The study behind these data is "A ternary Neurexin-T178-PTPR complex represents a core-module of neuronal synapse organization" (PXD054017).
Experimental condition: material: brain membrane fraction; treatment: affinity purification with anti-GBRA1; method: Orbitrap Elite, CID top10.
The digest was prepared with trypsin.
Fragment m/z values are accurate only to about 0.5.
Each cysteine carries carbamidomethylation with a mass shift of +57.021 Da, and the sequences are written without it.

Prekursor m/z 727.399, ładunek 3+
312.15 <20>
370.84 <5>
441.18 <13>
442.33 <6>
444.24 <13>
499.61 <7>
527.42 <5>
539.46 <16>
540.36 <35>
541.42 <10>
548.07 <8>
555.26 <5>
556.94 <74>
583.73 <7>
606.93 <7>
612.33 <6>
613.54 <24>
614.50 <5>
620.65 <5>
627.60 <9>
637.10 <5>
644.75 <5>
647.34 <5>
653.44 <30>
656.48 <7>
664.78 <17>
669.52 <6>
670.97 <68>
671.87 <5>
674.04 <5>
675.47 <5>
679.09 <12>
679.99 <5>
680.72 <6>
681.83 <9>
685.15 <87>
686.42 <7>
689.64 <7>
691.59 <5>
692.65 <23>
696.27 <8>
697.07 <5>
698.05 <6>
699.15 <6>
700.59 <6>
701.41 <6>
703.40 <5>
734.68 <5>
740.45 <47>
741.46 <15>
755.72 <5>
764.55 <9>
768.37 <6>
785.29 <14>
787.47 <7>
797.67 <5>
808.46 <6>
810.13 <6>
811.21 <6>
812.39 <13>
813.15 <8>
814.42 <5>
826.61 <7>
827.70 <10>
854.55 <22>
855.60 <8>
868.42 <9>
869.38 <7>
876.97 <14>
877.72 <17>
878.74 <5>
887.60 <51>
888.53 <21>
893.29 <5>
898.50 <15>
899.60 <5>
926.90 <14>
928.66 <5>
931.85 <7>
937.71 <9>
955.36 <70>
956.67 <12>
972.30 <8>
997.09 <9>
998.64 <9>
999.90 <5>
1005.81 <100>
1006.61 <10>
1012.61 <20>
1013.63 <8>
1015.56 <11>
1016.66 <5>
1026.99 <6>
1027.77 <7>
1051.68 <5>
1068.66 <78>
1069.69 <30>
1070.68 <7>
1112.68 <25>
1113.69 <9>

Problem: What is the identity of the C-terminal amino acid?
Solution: Arginine, written R.

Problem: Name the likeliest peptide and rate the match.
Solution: AVTGVERIELPQFSIVEHR
P(correct): 99%

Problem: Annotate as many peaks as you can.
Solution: 1005.81: y17^2, 1068.66: b10, 556.94: y9^2, 955.36: y16^2, 670.97: y17^3, 887.60: y7, 740.45: y6, 540.36: y4, 653.44: y5, 1069.69: b10 M+1, 1112.68: y9, 613.54: y10^2, 888.53: y7 M+1, 312.15: y2, 741.46: y6 M+1, 876.97: y14^2, 444.24: y7^2, 441.18: y3, 1015.56: y8, 541.42: y4 M+1, 1113.69: y9 M+1, 764.55: b14^2, 826.61: b8, 1016.66: y8 M+1

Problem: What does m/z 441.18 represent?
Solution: mz=441.18; ion=y3; description=the last 3 residues (EHR), charge 1+

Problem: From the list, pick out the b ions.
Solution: b8, b10 and b14.